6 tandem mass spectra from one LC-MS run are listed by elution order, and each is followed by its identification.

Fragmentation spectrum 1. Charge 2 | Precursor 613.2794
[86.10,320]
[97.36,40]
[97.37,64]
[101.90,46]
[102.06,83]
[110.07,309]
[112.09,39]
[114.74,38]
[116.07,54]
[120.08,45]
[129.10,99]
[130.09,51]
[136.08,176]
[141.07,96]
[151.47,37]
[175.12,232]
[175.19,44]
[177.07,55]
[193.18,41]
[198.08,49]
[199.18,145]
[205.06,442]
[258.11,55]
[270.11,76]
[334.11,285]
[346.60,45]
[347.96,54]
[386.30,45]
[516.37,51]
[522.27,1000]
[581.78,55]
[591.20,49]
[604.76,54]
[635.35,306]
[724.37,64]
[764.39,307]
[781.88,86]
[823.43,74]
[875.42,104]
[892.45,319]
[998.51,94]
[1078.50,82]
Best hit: M(+15.99)GEQELPSYR
How sure: 99%
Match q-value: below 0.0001
Species: Paracoccus denitrificans
Measured neutral mass: 1224.544 Da
Annotated peaks: 175.12 (y1); 522.27 (y4); 635.35 (y5); 764.39 (y6); 892.45 (y7); 1078.50 (y9); 205.06 (b2); 334.11 (b3); 591.20 (b5); 875.42 (y7-17); 141.07 (b2-64); 270.11 (b3-64); 177.07 (a2); 604.76 (prec-17^2+); 258.11 (internal EQ); 86.10 (imm(L/I)); 102.06 (imm(E)); 112.09 (imm(R-17)); 136.08 (imm(Y))

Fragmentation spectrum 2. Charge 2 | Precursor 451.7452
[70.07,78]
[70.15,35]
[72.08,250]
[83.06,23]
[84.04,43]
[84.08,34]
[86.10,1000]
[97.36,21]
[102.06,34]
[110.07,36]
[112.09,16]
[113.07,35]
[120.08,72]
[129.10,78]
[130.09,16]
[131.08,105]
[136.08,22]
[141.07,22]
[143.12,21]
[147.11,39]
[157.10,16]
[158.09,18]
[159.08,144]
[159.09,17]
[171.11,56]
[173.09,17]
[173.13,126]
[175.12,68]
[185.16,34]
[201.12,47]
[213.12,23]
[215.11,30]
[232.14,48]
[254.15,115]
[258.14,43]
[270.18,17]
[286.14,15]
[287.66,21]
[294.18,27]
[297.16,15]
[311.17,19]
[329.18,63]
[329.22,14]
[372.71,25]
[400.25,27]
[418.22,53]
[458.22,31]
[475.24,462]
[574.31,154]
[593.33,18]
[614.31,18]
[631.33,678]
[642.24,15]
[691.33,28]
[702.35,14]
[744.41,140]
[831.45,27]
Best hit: ASLGVGWGR
How sure: 99%
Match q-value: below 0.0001
Species: Paracoccus denitrificans
Measured neutral mass: 901.476 Da
Annotated peaks: 175.12 (y1); 232.14 (y2); 418.22 (y3); 475.24 (y4); 574.31 (y5); 287.66 (y5^2+); 631.33 (y6); 744.41 (y7); 372.71 (y7^2+); 831.45 (y8); 159.08 (b2); 329.18 (b4); 158.09 (y1-17); 215.11 (y2-17); 458.22 (y4-17); 614.31 (y6-17); 141.07 (b2-18); 254.15 (b3-18); 311.17 (b4-18); 131.08 (a2); 129.10 (internal GV-28); 143.12 (internal LG-28); 157.10 (internal GV); 171.11 (internal LG); 173.13 (internal SL-28); 201.12 (internal SL); 258.14 (internal SLG); 270.18 (internal LGV); 72.08 (imm(V)); 86.10 (imm(L/I)); 112.09 (imm(R-17)); 159.09 (imm(W))

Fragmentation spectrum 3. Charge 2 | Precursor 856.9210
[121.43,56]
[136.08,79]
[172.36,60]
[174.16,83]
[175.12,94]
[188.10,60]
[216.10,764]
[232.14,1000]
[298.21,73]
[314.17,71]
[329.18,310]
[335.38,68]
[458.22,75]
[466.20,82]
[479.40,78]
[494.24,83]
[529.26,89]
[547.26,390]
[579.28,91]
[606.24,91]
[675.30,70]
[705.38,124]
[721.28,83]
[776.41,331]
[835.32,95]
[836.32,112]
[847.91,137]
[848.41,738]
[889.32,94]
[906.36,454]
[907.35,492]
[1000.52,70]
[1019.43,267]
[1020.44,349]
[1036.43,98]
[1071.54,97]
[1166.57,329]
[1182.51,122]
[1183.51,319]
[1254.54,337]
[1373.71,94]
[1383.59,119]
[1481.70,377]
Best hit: RAGFDTSGQSIVFDGR
How sure: 90%
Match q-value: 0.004
Species: Paracoccus denitrificans
Measured neutral mass: 1711.827 Da
Annotated peaks: 175.12 (y1); 232.14 (y2); 494.24 (y4); 1166.57 (y11); 547.26 (b5); 1481.70 (b14); 848.41 (prec-17^2+); 329.18 (internal QSI)

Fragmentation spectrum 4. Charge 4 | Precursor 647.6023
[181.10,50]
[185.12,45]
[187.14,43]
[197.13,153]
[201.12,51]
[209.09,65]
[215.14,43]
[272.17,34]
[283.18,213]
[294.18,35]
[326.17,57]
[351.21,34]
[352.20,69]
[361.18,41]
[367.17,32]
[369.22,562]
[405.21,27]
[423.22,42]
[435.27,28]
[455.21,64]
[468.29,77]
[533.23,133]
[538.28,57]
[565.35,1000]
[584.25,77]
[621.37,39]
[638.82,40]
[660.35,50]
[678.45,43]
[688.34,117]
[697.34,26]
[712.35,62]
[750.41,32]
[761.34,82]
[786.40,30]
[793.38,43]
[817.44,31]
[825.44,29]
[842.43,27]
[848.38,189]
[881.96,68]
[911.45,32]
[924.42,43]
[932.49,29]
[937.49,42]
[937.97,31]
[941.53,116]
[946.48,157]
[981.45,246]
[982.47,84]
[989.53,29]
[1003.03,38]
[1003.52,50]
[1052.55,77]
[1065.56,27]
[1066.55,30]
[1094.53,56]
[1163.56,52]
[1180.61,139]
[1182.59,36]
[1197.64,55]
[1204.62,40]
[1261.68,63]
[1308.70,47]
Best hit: EPLTQHPPVAQKPVEEELPVPPR
How sure: 90%
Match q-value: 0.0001
Species: Paracoccus denitrificans
Measured neutral mass: 2586.380 Da
Annotated peaks: 272.17 (y2); 369.22 (y3); 185.12 (y3^2+); 468.29 (y4); 565.35 (y5); 283.18 (y5^2+); 1065.56 (y9); 1261.68 (y11); 941.53 (y17^2+); 351.21 (y3-18); 352.20 (y3-17); 750.41 (y13-18^2+); 209.09 (b2-18); 423.22 (b4-18); 688.34 (b6-18); 1052.55 (b10-18); 1180.61 (b11-18); 1308.70 (b12-18); 817.44 (b15-18^2+); 881.96 (b16-18^2+); 946.48 (b17-18^2+); 1003.03 (b18-18^2+); 1003.52 (b18-17^2+); 187.14 (internal LT-28); 197.13 (internal PV); 215.14 (internal LT); 294.18 (internal PPV); 326.17 (internal PVE); 367.17 (internal TQH); 455.21 (internal PVEE); 584.25 (internal PVEEE); 621.37 (internal PPVAQK); 697.34 (internal PVEEEL)

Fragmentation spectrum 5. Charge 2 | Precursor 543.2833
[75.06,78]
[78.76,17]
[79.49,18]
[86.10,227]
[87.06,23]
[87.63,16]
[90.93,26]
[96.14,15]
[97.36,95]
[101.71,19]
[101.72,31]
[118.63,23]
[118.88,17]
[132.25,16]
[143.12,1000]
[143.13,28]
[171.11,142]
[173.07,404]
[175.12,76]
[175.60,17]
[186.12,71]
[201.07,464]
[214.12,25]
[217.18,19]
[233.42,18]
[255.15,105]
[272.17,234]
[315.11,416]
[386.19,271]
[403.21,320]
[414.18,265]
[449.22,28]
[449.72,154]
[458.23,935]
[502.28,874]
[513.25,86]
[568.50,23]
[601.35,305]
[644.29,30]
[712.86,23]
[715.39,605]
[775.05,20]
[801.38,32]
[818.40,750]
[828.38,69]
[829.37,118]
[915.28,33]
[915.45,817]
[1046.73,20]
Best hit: GIPCNVVMPR
How sure: 90%
Species: Paracoccus denitrificans
Measured neutral mass: 1084.552 Da
Annotated peaks: 175.12 (y1); 272.17 (y2); 403.21 (y3); 502.28 (y4); 601.35 (y5); 715.39 (y6); 818.40 (y7); 915.45 (y8); 458.23 (y8^2+); 171.11 (b2); 255.15 (y2-17); 386.19 (y3-17); 801.38 (y7-17); 449.72 (y8-17^2+); 143.12 (a2); 173.07 (internal PC-28); 186.12 (internal NV-28); 201.07 (internal PC); 214.12 (internal NV); 315.11 (internal PCN); 414.18 (internal PCNV); 513.25 (internal PCNVV); 86.10 (imm(L/I)); 87.06 (imm(N))

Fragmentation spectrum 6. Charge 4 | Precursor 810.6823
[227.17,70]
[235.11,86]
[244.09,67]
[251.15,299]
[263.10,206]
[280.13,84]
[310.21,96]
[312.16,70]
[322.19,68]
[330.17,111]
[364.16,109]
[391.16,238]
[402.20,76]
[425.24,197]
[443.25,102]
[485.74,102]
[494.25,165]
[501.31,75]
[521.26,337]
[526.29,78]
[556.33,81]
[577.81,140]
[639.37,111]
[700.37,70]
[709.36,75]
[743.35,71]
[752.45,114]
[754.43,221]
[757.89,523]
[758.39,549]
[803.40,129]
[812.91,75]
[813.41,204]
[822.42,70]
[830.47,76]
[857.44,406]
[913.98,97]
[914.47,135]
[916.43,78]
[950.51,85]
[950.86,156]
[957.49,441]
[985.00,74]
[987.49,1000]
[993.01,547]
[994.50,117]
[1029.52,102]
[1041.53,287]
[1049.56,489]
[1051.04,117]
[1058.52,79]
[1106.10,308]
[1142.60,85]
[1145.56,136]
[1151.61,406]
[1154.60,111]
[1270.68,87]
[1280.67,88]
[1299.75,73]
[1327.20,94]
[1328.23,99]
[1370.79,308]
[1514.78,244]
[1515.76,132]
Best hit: FDQPVLDTLLLASIAQPHEPSHSLEAIAAR
How sure: 99%
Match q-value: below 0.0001
Species: Paracoccus denitrificans
Measured neutral mass: 3238.700 Da
Annotated peaks: 501.31 (y5); 830.47 (y8); 1151.61 (y11); 1280.67 (y12); 709.36 (y13^2+); 1514.78 (y14); 757.89 (y14^2+); 857.44 (y16^2+); 913.98 (y17^2+); 957.49 (y18^2+); 993.01 (y19^2+); 1049.56 (y20^2+); 1106.10 (y21^2+); 1270.68 (y24^2+); 1327.20 (y25^2+); 950.51 (y27^3+); 263.10 (b2); 391.16 (b3); 700.37 (b6); 916.43 (b8); 1029.52 (b9); 1142.60 (b10); 812.91 (y15-18^2+); 813.41 (y15-17^2+); 235.11 (a2); 227.17 (internal LL); 244.09 (internal DQ); 310.21 (internal PVL); 312.16 (internal LDT-18); 330.17 (internal LDT); 364.16 (internal PHE); 425.24 (internal PVLD); 443.25 (internal LDTL); 526.29 (internal PVLDT); 639.37 (internal PVLDTL); 758.39 (y14^2+ isotope); 914.47 (y17^2+ isotope)

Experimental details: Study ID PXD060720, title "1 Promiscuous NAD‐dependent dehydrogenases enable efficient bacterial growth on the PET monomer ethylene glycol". The sample analysed here came from Paracoccus denitrificans SD1. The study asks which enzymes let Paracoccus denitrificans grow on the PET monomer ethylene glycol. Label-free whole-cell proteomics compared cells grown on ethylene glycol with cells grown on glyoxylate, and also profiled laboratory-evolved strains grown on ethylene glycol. Experimental condition: material: cells. The proteins underwent trypsin digestion. The measurements used Orbitrap Exploris 480 as the mass spectrometer and HCD for fragmentation.